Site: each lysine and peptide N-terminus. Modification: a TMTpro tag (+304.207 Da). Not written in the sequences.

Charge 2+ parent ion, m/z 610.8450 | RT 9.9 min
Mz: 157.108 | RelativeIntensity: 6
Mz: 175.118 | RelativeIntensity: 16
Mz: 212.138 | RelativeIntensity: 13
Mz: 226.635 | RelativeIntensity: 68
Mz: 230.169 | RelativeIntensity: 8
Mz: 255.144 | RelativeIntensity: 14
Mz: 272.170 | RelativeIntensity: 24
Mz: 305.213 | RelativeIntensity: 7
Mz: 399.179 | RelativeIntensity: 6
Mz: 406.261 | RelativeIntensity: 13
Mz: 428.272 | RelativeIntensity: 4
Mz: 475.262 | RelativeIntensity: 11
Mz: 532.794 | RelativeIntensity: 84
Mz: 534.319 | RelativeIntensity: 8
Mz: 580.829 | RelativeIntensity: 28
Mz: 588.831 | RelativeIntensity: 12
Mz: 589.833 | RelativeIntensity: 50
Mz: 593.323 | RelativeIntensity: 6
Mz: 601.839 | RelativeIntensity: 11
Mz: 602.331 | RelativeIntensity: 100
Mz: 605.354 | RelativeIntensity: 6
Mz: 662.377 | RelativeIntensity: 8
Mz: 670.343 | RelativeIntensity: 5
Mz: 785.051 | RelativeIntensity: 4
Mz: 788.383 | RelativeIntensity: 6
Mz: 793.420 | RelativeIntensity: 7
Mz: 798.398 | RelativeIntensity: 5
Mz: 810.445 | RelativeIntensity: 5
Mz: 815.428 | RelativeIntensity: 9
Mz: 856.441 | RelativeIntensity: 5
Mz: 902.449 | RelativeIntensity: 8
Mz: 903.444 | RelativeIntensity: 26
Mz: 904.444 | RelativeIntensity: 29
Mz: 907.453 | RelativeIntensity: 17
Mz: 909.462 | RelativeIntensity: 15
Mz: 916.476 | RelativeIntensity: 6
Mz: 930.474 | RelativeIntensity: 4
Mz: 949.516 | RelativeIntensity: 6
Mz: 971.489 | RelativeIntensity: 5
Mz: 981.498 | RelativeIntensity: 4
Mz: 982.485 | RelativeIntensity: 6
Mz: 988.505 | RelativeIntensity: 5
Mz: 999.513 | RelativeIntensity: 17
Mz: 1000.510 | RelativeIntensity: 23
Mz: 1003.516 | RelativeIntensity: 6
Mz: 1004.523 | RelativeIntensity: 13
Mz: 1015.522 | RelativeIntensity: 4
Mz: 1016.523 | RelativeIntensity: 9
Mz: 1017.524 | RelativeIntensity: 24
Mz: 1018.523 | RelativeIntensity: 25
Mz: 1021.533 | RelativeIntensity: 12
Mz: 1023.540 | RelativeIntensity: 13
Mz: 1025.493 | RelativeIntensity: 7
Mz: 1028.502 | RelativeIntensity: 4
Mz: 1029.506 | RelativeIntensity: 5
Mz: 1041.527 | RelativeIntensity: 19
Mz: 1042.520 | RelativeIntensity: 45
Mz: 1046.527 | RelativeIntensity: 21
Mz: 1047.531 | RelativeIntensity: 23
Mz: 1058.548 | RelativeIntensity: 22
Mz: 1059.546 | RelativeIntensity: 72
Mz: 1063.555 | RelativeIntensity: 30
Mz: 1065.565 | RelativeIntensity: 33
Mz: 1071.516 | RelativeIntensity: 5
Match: TQAGMRPR (confidence 99%)
Elemental formula: C44[13C]7H90N16[15N]2O14S
Theoretical neutral mass: 1219.6780 Da
Mass error: -2.1 ppm
Explained intensity: 23%
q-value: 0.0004
Taxon: Mus musculus
Observed mass: 1219.675 Da
Order taken from the database: none
Marked peaks: 157.11 (y1-H2O+); 175.12 (y1+); 255.14 (y2-NH3+); 272.17 (y2+); 305.21 (tag ion); 406.26 (b1+); 428.27 (y3+); 475.26 (b6++); 534.32 (b2+); 601.84 (p-H2O++); 602.33 (p-NH3++); 605.35 (b3+); 662.38 (b4+); 670.34 (y6-NH3+); 793.42 (b5+); 798.40 (y7-NH3+); 815.43 (y7+); 949.52 (b6+)

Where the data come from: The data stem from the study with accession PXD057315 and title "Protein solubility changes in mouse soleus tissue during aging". Species: Mus musculus. Conditions of this sample: run type: fraction series; material: soleus muscle; fraction: 54. Protease: trypsin. Acquisition details: instrument Orbitrap Exploris 480, fragmentation HCD.